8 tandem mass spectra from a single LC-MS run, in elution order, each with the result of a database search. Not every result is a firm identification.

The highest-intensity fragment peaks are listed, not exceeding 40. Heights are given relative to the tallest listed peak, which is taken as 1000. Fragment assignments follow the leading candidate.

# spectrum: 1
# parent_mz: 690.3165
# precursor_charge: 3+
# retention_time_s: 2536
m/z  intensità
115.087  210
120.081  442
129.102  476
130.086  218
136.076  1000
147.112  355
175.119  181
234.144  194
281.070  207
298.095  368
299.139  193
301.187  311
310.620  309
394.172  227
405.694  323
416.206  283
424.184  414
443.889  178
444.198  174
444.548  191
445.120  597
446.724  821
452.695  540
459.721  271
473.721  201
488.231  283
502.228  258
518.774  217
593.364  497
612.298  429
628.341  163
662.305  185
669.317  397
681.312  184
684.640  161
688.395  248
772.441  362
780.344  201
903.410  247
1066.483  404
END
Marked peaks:
147.112  y1 +K
234.144  y2 +S
612.298  y6
903.410  y8 +YQ
1066.483  y9 +Y
298.095  b2 +C[+57.0215]H
310.620  b5++ +AGH[+57.0215]
424.184  b7++ +LN
452.695  b8++ +G
502.228  b9++ +V
129.102  y1-H2O
130.086  y1-NH3
684.640  prec-NH3+++
136.076  immonium Y
Assignment: C[+57.0215]HAGH[+57.0215]LNGVYYQGGTYSK (medium)

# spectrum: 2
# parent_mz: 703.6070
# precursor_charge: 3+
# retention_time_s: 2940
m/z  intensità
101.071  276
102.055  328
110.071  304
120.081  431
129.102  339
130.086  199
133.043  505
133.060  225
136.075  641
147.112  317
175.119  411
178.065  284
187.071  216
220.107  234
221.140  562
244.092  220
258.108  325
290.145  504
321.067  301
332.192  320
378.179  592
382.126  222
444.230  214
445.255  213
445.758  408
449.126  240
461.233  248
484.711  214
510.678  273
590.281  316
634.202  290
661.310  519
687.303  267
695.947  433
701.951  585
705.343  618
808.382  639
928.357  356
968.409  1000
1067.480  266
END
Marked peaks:
147.112  y1 +K
332.192  y3 +GQ
461.233  y4 +E
590.281  y5 +E
661.310  y6 +A
808.382  y7 +F
968.409  y8 +C[+57.0215]
484.711  y8++
1067.480  y9 +V
321.067  b2 +C[+57.0215]C[+57.0215]
449.126  b3 +Q
634.202  b5 +GQ
129.102  y1-H2O
130.086  y1-NH3
133.043  a1
101.071  immonium Q
102.055  immonium E
120.081  immonium F
Assignment: C[+57.0215]C[+57.0215]QGQEQEVC[+57.0215]FAEEGQK plus a sodium ion in place of a proton (+21.982 Da), site not determined (fairly high)
Protein's organism: Homo sapiens

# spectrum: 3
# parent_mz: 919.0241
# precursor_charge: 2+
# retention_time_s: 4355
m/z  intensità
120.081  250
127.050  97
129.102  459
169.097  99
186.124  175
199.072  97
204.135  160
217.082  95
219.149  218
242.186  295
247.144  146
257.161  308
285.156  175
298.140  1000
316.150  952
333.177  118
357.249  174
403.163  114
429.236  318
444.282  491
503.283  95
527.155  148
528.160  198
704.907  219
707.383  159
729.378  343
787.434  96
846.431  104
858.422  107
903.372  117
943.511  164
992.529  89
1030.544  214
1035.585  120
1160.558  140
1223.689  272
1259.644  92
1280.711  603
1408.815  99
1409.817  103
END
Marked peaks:
204.135  y1 +K[+57.0215]
333.177  y2 +E
503.283  y4 +GL
729.378  y6 +PE
858.422  y7 +E
1280.711  y11
1408.815  y12 +K
704.907  y12++
217.082  b2 +DT
316.150  b3 +V
429.236  b4 +I
186.124  y1-H2O
199.072  b2-H2O
298.140  b3-H2O
242.186  internal IK
1409.817  y12 isotope
Assignment: DTVIKPLLVEPEGLEK[+57.0215] (very low); else DTVIKPLLVEPEGLE[+57.0215]K (very low)

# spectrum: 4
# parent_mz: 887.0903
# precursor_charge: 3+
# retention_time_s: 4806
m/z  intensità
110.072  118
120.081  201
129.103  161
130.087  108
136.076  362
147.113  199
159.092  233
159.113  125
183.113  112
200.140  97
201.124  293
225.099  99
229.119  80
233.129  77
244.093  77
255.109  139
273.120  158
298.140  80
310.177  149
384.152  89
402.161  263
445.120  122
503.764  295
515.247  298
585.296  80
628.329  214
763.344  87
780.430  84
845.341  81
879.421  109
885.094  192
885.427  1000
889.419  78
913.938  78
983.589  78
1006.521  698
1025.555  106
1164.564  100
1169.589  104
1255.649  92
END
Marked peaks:
147.113  y1 +K
310.177  y2 +Y
780.430  y7
1006.521  y9 +PE
503.764  y9++
1169.589  y10 +Y
585.296  y10++
273.120  b2 +[+57.0215]-NT
402.161  b3 +E
515.247  b4 +I
628.329  b5 +L
129.103  y1-H2O
130.087  y1-NH3
255.109  b2-H2O
384.152  b3-H2O
244.093  internal DQ
136.076  immonium Y
159.092  immonium W
Assignment: [+57.0215]-NTEILTGSWSDQTYPEGTQAIYK (low)

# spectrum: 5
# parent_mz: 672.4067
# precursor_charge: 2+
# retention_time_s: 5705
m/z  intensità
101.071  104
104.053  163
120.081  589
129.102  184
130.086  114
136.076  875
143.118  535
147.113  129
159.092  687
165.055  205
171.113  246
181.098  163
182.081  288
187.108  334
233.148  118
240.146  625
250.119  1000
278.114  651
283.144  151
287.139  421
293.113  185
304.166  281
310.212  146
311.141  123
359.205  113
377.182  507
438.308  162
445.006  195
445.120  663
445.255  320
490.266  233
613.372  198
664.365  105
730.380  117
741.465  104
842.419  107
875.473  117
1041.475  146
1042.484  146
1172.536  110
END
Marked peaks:
304.166  y2 +WV
613.372  y5 +PLV
741.465  y6 +K
278.114  b2 +[+57.0215]-GY
377.182  b3 +V
490.266  b4 +I
250.119  a2
310.212  internal PLV
438.308  internal KPLV
136.076  immonium Y
159.092  immonium W
Assignment: [+57.0215]-GYVIIKPLVWV (medium)

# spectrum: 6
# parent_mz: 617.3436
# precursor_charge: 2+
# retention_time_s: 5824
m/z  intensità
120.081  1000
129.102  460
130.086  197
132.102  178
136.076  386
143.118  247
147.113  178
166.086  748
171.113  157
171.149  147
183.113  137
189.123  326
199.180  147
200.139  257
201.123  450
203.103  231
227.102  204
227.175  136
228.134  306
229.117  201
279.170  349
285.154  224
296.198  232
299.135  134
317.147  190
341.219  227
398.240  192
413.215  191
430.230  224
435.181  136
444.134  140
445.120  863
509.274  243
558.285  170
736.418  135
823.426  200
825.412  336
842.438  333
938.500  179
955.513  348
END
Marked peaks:
166.086  y1 +F
279.170  y2 +L
203.103  b2 +TT
317.147  b3 +N
430.230  b4 +I
558.285  b5 +Q
842.438  b8 +GIN
955.513  b9 +L
299.135  b3-H2O
825.412  b8-NH3
938.500  b9-NH3
285.154  internal GIN
341.219  internal INL
398.240  internal GINL
413.215  internal NIQG
120.081  immonium F
Assignment: TTNIQGINLLF (high)
Specificity: one end was not made by the enzyme

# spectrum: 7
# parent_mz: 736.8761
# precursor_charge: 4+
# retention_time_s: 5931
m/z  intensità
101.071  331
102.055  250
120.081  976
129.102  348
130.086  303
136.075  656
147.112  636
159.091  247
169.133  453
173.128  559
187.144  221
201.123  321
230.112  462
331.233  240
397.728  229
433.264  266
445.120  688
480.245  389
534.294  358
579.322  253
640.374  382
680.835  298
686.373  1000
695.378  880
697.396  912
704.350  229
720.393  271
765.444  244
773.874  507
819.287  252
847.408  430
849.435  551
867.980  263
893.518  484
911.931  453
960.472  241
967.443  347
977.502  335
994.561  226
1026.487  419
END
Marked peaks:
704.350  y6
680.835  y11++
773.874  y12++ +W
847.408  y13++ +F
911.931  y14++ +E
1026.487  y16++ +TQ
640.374  b5
697.396  b6 +G
397.728  b7++ +P
893.518  b8 +V
994.561  b9 +T
967.443  y15-NH3++
101.071  immonium Q
102.055  immonium E
120.081  immonium F
159.091  immonium W
Assignment: LREQLGPVTQEFWDNLE[+57.0215]KETEGLR (very low); else LREQLGPVTQEFWD[+57.0215]NLEKETEGLR (very low); else LREQLGPVTQEFWDNLEK[+57.0215]ETEGLR (very low)

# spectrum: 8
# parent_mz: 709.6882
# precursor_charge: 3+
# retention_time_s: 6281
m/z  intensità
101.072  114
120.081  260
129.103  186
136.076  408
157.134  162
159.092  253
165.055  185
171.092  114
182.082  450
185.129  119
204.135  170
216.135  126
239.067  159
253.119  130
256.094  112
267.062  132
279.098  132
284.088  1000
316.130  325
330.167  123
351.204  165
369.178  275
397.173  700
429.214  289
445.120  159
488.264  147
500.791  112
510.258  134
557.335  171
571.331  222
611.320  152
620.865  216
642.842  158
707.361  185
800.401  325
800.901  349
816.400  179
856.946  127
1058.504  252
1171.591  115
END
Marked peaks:
204.135  y2 +GK
351.204  y3 +F
488.264  y4 +H
816.400  y7 +AQE
1058.504  y9 +NQ
1171.591  y10 +L
642.842  y11++ +L
707.361  y12++ +E
800.401  y13++ +W
856.946  y14++ +I
129.103  y1-H2O
284.088  b2-H2O
397.173  b3-H2O
510.258  b4-H2O
316.130  internal WE
429.214  internal IWE
101.072  immonium Q
120.081  immonium F
159.092  immonium W
800.901  y13++ isotope
Assignment: E[+57.0215]DLIWELLNQAQEHFGK (low); else ED[+57.0215]LIWELLNQAQEHFGK (very low)

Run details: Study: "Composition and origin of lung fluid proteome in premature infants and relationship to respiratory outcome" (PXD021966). The sample was prepared from Homo sapiens. Recorded for this sample: material: blood plasma; clinical group: intubated premature infant with lung injury. enzyme=trypsin. Tandem mass spectra were obtained on Q Exactive by means of HCD fragmentation.